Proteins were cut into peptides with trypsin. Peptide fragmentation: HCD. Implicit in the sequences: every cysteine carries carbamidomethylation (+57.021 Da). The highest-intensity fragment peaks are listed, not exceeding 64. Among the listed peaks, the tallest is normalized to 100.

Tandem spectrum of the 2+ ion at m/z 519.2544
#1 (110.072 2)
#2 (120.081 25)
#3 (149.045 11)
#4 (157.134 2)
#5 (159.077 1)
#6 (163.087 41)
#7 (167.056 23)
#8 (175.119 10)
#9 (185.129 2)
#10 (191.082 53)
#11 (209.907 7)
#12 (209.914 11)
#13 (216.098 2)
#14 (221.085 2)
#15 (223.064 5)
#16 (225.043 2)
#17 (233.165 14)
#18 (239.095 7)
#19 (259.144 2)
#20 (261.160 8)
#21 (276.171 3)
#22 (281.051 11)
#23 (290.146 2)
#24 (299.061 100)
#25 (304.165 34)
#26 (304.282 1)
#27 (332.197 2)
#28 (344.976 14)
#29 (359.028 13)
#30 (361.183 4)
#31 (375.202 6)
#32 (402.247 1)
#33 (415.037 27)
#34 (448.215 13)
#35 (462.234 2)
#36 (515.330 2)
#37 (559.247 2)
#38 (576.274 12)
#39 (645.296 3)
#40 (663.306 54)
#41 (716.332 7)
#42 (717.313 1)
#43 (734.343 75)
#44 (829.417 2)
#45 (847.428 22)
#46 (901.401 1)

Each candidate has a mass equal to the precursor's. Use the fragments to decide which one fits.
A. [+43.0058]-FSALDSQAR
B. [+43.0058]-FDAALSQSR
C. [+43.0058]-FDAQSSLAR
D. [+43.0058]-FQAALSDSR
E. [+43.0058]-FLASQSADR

E, namely [+43.0058]-FLASQSADR. Match counts for b and y ions: 5 for A, 3 for B, 3 for C, 3 for D and 12 for E.

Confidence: very strong, 99%
Annotated peaks: imm. F 120.081, internal LA-CO 157.134, internal AS 159.077, a1 163.087, y1 175.119, internal LA 185.129, b1 191.082, y4-NH3++ 216.098, a2 276.171, y2 290.146, b2 304.165, y3 361.183, b3 375.202, y4 448.215, b4 462.234, y5-NH3 559.247, y5 576.274, y6-H2O 645.296, y6 663.306, y7-H2O 716.332, y7-NH3 717.313, y7 734.343, y8-H2O 829.417, y8 847.428